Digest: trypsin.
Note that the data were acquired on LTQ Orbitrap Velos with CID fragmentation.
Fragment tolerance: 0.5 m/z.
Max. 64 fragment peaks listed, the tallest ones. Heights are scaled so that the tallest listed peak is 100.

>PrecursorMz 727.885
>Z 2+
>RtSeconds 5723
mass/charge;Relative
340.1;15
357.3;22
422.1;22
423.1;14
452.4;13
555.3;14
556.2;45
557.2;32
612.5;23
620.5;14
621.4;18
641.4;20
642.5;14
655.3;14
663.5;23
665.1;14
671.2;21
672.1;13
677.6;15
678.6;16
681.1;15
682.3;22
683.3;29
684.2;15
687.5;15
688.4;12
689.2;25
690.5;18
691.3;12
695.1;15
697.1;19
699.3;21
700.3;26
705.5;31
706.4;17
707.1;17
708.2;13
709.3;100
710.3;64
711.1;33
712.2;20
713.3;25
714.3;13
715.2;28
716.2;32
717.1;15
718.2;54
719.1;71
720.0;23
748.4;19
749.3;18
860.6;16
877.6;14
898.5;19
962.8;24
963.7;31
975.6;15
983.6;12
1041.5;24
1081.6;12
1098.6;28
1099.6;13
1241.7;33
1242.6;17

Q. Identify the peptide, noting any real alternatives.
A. {"NVEHDFLKDPIK": "99%"}

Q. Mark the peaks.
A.
mz,ion
719.1,precursor-18^2
1241.7,y10
1098.6,b9
713.3,y6
357.3,y3
621.4,y10^2
1242.6,y10 isotope
860.6,y7
975.6,y8
1099.6,b9 isotope
714.3,y6 isotope
452.4,a4
983.6,b8

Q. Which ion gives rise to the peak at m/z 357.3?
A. The peak at m/z 357.3 comes from y3, that is, the last 3 residues (PIK), charge 1+.

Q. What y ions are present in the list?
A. y3, y6, y7, y8 and y10.

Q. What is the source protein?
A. Cytosol non-specific dipeptidase (pepD, Q189Q4), residues 87 to 98.

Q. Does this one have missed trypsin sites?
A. The missed-cleavage count is 1, with no cut after K8.